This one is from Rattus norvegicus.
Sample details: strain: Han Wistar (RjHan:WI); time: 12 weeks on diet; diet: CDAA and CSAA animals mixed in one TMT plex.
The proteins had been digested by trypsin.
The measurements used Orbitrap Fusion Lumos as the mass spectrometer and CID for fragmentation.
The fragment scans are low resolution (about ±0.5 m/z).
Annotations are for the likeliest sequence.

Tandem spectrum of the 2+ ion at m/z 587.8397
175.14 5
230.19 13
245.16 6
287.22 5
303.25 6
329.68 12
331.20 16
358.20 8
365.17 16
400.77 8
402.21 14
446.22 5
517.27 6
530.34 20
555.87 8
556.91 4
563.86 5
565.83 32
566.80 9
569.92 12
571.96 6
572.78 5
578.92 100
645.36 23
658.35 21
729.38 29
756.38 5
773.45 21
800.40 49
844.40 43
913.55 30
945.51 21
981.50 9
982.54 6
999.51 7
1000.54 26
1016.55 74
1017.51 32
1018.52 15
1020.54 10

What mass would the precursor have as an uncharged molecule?
Computed: 1173.665 Da. Method: (m/z − 1.00728) × 2.

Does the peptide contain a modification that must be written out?
Yes. Modification list: a TMT 6/10/11-plex tag on the N-terminus.

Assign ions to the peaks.
y1 at 175.14, y2-17 at 245.16, a1 at 303.25, b1 at 331.20, y3-17 at 358.20, b2 at 402.21, y4 at 446.22, y5 at 517.27, b3 at 530.34, prec-18^2 at 578.92, y7 at 645.36, b5 at 658.35, b6 at 729.38, y8-17 at 756.38, y8 at 773.45, b7 at 800.40, y9 at 844.40, b8 at 913.55, b9 at 1000.54

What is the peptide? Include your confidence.
[+229.1629]-TAQGAAALSR, 0.99

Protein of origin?
Galactokinase (Galk1, A0A8I6ARU6), residues 288 to 297.

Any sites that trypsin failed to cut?
No, none.